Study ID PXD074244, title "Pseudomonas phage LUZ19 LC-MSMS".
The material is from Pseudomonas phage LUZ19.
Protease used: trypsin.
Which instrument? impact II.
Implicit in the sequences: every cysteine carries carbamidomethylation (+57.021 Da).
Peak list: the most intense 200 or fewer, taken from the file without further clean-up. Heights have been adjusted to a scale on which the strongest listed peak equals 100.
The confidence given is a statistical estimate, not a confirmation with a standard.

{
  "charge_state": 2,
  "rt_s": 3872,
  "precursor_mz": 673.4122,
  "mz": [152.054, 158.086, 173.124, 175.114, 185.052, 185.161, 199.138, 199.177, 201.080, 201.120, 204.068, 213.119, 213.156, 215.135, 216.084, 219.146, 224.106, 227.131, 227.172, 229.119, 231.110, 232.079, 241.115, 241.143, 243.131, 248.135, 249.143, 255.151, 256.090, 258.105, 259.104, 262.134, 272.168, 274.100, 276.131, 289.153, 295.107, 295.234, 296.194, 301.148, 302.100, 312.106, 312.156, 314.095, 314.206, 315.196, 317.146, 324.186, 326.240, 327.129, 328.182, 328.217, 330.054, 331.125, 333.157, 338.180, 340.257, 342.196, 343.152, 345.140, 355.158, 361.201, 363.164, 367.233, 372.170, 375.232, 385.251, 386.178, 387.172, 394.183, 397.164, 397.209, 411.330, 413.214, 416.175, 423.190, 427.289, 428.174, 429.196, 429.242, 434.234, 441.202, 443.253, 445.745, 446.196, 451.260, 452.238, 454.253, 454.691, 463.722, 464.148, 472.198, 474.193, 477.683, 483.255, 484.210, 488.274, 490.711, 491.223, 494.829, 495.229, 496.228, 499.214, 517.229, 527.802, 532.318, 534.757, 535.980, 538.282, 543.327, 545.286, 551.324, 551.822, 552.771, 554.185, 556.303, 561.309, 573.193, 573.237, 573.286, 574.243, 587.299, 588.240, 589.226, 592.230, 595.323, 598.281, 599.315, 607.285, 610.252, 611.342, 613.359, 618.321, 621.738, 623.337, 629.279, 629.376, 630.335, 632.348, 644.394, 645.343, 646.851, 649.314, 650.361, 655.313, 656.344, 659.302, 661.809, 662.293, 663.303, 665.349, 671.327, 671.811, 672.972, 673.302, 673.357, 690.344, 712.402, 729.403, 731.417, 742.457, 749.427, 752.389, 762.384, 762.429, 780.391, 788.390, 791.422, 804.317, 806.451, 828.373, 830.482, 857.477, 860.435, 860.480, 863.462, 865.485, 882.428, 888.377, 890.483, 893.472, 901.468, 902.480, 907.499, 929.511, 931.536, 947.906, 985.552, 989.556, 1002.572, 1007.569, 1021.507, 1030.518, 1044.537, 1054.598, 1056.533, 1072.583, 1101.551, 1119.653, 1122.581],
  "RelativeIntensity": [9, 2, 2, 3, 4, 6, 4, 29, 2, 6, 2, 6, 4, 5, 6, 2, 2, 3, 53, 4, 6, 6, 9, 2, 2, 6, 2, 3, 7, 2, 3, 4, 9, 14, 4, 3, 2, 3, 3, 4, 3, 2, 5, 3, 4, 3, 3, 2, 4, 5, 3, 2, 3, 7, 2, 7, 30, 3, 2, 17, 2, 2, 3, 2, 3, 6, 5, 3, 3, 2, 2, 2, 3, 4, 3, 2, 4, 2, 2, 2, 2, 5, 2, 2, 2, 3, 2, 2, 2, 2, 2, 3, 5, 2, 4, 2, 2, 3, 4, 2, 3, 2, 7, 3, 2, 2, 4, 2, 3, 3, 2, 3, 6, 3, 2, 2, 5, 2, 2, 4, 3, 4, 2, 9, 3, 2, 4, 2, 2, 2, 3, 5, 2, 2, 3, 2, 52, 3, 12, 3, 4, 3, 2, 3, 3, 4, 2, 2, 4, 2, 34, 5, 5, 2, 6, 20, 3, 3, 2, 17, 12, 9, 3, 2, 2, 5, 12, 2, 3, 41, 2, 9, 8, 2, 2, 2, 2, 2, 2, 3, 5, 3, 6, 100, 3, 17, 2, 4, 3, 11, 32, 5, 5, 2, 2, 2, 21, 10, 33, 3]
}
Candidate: LLIVTGNALLYR
Estimated probability: 99%
Chemical formula: C63H108N16O16
Theoretical neutral mass: 1344.8129 Da
Mass error: -2.3 ppm
Intensity explained: 29%
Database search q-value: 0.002
Protein: Head-tail connector protein (gp30, A9J7B4)
Species: Pseudomonas phage
Residues the ladder does not order: N7-L9, Y11-R12
Peaks accounted for:
199.177  a2
227.172  b2
296.194  int. IVT-H2O
314.206  int. IVT
326.240  int. LIV
338.180  y2
340.257  b3
427.289  int. LIVT
434.234  y3-NH3
445.745  y8-NH3++
451.260  y3
454.253  y8++
551.324  y10-H2O++
551.822  y10-NH3++
749.427  y6
806.451  y7
890.483  y8-NH3
907.499  y8
1119.653  y10
Apparently also in the isolation window: DSAAATVVAWSLR (2+), giving b3 274.100, b4 345.140, y3 375.232, b5 416.175, y4 561.309, y5 632.348, y6 731.417, y7 830.482, y8 931.536, y9 1002.572